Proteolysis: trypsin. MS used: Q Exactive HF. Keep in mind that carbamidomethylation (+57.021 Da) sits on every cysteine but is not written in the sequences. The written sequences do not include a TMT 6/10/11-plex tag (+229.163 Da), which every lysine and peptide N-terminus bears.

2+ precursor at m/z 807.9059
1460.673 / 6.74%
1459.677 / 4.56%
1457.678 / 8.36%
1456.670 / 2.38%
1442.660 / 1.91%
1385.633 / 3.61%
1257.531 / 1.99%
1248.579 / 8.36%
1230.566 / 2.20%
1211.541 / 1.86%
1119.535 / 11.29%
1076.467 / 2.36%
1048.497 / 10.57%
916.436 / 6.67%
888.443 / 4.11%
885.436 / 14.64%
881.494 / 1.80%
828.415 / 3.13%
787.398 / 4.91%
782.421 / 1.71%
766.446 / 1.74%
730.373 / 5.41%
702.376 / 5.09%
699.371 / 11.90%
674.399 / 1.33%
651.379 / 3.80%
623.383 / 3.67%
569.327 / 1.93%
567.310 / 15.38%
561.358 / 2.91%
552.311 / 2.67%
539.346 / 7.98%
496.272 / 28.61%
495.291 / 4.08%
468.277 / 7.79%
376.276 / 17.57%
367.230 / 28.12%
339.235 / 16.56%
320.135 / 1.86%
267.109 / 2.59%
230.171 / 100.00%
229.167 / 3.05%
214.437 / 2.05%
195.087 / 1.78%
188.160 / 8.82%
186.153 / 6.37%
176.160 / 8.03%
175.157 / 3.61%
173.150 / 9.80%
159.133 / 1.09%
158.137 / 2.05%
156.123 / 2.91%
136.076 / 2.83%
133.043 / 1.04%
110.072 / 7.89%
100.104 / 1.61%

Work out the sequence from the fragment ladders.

Precursor m/z = 807.9059, charge = 2+, neutral mass = 1613.797 Da.

y series from the C-terminal end, starting value H2O + H+ (19.018):
y1 376.276: +357.258 = K(+229.16)
y3 699.371: +323.095 = a gap that fits C(+57.02) + Y (order open)
y4 828.415: +129.044 = E
y5 885.436: +57.021 = G
y6 1048.497: +163.061 = Y
y7 1119.535: +71.038 = A
y8 1248.579: +129.044 = E
Remainder from the last y ion to MH+: 366.23 = H with the terminal +229.16

b ladder from the N-terminus, baseline proton = 1.007:
b1 367.230: +366.223 = H with the terminal +229.16
b2 496.272: +129.042 = E
b3 567.310: +71.038 = A
b4 730.373: +163.063 = Y
b5 787.398: +57.025 = G
b6 916.436: +129.038 = E
b7 1076.467: +160.031 = C(+57.02)
Delta mass, final b ion to full peptide (MH+ minus water): 520.33 = a gap that fits K(+229.16) + Y (order open)

From b 1076.467, y 376.276 and the neutral mass: 163.07 = Y

The peptide that matches is HEAYGECYK, with a calculated mass of 1613.791 Da.

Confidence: 0.99
Ion assignments: immonium H at 110.072, immonium C(cam) at 133.043, immonium Y at 136.076, intact tag at 230.171, a1 at 339.235, b1 at 367.230, y1 at 376.276, a2 at 468.277, b2 at 496.272, b3 at 567.310, y3 at 699.371, a4 at 702.376, b4 at 730.373, b5 at 787.398, y4 at 828.415, y5 at 885.436, a6 at 888.443, b6 at 916.436, y6 at 1048.497, b7 at 1076.467, y7 at 1119.535, y8-H2O at 1230.566, y8 at 1248.579